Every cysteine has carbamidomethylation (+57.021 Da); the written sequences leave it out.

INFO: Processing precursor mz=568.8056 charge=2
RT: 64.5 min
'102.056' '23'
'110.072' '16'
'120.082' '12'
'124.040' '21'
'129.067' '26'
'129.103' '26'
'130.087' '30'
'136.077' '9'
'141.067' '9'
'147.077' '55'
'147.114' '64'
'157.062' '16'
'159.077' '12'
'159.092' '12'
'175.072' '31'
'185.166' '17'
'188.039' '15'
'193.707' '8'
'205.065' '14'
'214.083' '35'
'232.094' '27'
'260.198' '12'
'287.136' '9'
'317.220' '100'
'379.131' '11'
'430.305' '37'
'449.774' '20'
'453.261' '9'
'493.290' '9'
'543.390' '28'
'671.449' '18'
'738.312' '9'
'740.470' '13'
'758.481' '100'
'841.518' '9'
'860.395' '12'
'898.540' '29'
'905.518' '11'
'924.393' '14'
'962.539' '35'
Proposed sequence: SSGM(ox)SQLIGLK (confidence 99%)
PTMs: oxidation on M4
Molecular formula: C47H85N13O17S
Calculated mass: 1135.5907 Da
Matched intensity: 75%
Bond coverage: 9 of 10
From protein: Plakophilin-1 (PKP1, Q13835)
Residues whose order the peaks leave open: none
Interpreted peaks: y1+ = 147.114, y2+ = 260.198, y3+ = 317.220, y4+ = 430.305, y5+ = 543.390, y6+ = 671.449, y7+ = 758.481, y8+ = 905.518, y8++ = 453.261, y9+ = 962.539, b2+ = 175.072, b3+ = 232.094, b4+ = 379.131, y1-H2O+ = 129.103, y1-NH3+ = 130.087, y7-H2O+ = 740.470, y8-CH4SO+ = 841.518, y9-CH4SO+ = 898.540, b2-H2O+ = 157.062, b3-H2O+ = 214.083, b9-NH3+ = 860.395, a2+ = 147.077, int(GM(ox)) = 205.065

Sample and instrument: The biological material was derived from Homo sapiens. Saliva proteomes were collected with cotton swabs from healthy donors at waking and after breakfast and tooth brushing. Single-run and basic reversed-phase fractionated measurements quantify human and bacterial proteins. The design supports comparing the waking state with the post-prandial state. Experimental condition: material: saliva; clinical group: healthy; fraction: 5. The spectra were recorded with HCD fragmentation.